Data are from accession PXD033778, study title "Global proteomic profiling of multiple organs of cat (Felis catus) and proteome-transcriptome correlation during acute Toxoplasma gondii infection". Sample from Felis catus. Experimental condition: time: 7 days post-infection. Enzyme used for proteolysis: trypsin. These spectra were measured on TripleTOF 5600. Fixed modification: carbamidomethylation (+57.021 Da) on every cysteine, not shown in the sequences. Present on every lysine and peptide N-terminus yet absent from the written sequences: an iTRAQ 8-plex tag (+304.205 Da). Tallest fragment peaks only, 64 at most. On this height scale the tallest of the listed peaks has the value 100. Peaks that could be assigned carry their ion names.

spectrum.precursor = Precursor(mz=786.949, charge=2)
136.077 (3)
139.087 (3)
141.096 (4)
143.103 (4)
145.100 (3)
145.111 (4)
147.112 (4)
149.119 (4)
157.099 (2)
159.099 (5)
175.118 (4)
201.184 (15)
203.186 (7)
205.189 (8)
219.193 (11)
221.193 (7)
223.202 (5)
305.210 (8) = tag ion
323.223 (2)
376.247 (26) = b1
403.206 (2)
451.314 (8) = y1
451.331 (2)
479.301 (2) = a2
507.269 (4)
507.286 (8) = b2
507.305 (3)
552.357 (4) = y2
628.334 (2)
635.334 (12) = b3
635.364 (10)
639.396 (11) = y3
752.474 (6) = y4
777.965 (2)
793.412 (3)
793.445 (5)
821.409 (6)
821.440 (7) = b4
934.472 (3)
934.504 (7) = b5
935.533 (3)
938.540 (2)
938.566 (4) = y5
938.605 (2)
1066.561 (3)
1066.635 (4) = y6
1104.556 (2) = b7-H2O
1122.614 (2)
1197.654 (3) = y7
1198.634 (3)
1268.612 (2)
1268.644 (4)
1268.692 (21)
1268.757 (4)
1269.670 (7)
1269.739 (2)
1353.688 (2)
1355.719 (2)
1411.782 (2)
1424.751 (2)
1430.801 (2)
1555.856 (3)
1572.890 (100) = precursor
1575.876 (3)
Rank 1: AMQWISTK
Est. probability: 0.99
Modified residues: only the fixed ones | Molecular formula: C57[13C]14H117N17[15N]2O18S | Theoretical neutral mass: 1571.8955 Da | Bond coverage: 7 of 7 | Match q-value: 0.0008 | Source protein: ATP-dependent 6-phosphofructokinase (PFKP, A0ABI7YTJ9) | Position in protein: 876-883 | Protein's organism: Felis catus